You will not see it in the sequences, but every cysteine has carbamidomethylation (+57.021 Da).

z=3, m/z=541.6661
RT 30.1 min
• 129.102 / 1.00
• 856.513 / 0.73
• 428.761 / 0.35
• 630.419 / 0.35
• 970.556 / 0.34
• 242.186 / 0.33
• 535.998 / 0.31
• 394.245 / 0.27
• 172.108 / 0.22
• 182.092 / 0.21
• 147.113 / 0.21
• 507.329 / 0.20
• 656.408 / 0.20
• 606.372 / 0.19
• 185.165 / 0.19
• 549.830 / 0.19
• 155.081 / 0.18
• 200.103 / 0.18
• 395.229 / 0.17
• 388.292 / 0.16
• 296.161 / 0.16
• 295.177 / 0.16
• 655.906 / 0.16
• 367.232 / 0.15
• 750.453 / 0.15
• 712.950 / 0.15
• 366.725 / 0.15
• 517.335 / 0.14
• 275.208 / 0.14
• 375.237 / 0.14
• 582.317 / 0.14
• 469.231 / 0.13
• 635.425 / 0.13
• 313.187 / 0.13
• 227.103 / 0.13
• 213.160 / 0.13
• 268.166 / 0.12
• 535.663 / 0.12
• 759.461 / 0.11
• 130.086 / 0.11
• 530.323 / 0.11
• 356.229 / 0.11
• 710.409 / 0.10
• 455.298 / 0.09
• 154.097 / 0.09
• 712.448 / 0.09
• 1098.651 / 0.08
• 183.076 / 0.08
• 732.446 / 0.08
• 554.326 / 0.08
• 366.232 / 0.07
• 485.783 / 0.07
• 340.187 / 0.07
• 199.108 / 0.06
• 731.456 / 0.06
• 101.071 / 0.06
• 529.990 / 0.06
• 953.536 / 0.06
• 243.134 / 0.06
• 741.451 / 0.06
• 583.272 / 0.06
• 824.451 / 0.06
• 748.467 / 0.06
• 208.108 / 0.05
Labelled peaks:
101.071,a1+
129.102,y1-H2O+
130.086,y1-NH3+
147.113,y1+
172.108,a2+
182.092,b2-H2O+
183.076,b2-NH3+
185.165,int. IV-CO
199.108,int. PE-CO
200.103,b2+
213.160,int. IV
227.103,int. PE
242.186,int. LK
243.134,int. EL
275.208,y2+
295.177,b3-H2O+
296.161,b3-NH3+
313.187,b3+
340.187,int. PEL
356.229,int. LKN
375.237,b7-H2O++
388.292,y3+
394.245,b4-H2O+
395.229,b4-NH3+
428.761,y7++
455.298,int. VLKN
469.231,int. PELE
485.783,y8++
507.329,b5-H2O+
517.335,y4+
535.663,precursor-H2O+++
549.830,y9++
582.317,int. PELEL
606.372,y10++
630.419,y5+
635.425,b6-H2O+
655.906,y11++
656.408,y11++ M+1
710.409,int. PELELK
712.448,y12++
712.950,y12++ M+1
741.451,y6-H2O+
750.453,b7-NH3+
759.461,y6+
856.513,y7+
953.536,y8-NH3+
970.556,y8+
1098.651,y9+
Candidates, best first:
1. QAIVLKNPELELKK - 99%
Modifications: none | Formula: C74H131N19O21 | Monoisotopic mass: 1621.9767 Da | Error: -0.1 ppm | Matched intensity: 84% | Cleavages seen: 12 of 13 | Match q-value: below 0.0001 | Order not shown by the fragments: Q1-A2

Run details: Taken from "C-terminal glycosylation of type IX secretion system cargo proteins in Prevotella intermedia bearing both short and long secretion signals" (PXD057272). Derived from Prevotella intermedia ATCC 25611 = DSM 20706. Experimental condition: strain: ATCC 25611; medium: brain-heart infusion and tryptic soy broth with hemin, vitamin K and cysteine; time: 24 h growth. Digested with trypsin. These spectra were measured on Orbitrap Fusion Lumos.